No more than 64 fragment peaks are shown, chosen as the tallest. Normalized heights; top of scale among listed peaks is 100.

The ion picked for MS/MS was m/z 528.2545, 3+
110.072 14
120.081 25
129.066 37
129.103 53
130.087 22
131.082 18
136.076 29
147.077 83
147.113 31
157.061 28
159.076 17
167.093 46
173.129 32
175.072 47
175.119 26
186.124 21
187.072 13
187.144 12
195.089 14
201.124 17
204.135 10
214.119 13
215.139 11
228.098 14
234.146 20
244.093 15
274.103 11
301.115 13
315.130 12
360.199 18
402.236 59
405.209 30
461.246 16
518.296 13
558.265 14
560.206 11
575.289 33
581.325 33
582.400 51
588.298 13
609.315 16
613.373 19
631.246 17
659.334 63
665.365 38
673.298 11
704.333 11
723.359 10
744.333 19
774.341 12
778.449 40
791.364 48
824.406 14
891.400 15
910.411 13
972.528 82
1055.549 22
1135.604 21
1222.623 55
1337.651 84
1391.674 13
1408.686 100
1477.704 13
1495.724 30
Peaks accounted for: 110.072 immonium H; 120.081 immonium F; 129.103 y1-H2O; 130.087 y1-NH3; 131.082 internal-SA-CO; 136.076 immonium Y; 147.077 a2; 147.113 y1; 157.061 b2-H2O; 159.076 internal-SA; 175.072 b2; 187.072 internal-AD; 228.098 b3-H2O; 234.146 y2; 274.103 internal-SAD; 405.209 y4; 518.296 y5; 558.265 internal-SYH[Carbamidomethyl]L; 665.365 y6; 778.449 y7; 972.528 y8; 1135.604 y9; 1222.623 y10; 1337.651 y11; 1391.674 y12-NH3; 1408.686 y12; 1477.704 y13-H2O; 1495.724 y13
Ranked matches: {"SSADSYH[Carbamidomethyl]LFINGSK": 0.90}
PTMs: carbamidomethylation on H7
Molecular formula: C69H103N19O24
Theoretical neutral mass: 1581.7423 Da
Precursor mass error: -0.4 ppm
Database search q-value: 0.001
Species: Sordaria macrospora
Neutral mass: 1581.742 Da

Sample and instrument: The sample was taken from Sordaria macrospora. Digest: trypsin. Run on Q Exactive HF. The peak lists were processed by MaxQuant, which moves fragments of known charge to their 1+ m/z.